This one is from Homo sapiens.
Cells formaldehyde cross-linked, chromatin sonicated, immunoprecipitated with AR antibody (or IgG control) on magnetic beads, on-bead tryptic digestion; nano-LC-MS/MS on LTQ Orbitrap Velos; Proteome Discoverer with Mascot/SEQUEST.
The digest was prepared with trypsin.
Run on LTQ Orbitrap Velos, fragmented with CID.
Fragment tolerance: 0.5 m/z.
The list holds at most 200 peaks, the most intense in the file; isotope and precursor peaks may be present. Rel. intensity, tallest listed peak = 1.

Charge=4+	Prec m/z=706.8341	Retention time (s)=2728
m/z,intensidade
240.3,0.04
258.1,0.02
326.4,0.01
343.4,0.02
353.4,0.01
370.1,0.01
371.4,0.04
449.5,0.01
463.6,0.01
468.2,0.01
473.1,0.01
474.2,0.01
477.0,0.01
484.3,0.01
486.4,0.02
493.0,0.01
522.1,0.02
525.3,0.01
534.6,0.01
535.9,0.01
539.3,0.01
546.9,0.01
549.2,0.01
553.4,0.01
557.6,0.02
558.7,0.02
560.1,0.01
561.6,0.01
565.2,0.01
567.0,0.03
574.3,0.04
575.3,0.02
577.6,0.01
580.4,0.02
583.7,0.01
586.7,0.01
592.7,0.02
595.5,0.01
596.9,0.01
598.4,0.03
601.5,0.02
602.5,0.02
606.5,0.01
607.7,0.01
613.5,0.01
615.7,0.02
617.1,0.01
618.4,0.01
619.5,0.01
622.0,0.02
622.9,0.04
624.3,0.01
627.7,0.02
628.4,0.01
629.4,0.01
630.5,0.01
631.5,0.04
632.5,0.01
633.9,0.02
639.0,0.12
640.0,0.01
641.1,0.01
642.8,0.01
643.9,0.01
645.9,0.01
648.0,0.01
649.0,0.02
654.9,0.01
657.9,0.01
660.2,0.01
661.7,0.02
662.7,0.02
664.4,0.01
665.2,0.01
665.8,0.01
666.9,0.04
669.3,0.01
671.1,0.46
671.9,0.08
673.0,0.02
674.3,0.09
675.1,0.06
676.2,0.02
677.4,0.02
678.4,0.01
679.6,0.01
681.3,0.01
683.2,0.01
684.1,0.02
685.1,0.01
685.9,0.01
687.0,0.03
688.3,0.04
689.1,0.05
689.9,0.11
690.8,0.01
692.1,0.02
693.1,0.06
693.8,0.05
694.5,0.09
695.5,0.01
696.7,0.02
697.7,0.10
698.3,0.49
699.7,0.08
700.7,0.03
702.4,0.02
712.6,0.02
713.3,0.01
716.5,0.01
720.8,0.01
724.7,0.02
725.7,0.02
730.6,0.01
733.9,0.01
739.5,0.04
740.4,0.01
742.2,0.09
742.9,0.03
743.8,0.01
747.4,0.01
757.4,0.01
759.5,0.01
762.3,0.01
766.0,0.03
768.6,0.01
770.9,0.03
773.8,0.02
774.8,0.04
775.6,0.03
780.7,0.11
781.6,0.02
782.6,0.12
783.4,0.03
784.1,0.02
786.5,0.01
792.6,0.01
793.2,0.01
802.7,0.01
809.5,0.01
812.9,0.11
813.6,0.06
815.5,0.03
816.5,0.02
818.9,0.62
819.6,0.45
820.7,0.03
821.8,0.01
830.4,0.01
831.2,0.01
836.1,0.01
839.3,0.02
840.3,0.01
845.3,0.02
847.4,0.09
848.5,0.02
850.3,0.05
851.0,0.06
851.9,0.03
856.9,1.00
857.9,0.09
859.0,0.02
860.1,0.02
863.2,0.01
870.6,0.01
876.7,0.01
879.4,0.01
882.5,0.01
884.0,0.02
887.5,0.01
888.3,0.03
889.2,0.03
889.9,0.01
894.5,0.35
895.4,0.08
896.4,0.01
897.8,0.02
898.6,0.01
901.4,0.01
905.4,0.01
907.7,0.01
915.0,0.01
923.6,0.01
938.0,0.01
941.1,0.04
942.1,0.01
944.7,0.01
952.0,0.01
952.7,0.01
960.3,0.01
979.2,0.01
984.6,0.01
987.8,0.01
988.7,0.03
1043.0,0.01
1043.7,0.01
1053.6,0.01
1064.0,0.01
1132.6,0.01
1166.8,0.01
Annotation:
b13++	631.5
y11++	639.0
y12++	674.3
b7	688.3
b15++	739.5
y21+++	742.2
y22+++ or b23-H2O+++	780.7
y14++	782.6
y23-H2O+++	812.9
y23+++	818.9
y24+++	856.9
y25+++	894.5
y17++	941.1
Peptide: GSLLDDSAGKSTEDTAEYSPFKGGYTK (firm)
Theoretical neutral mass: 2823.3087 Da
Precursor error: -0.5 ppm
Bonds covered: 9 of 26
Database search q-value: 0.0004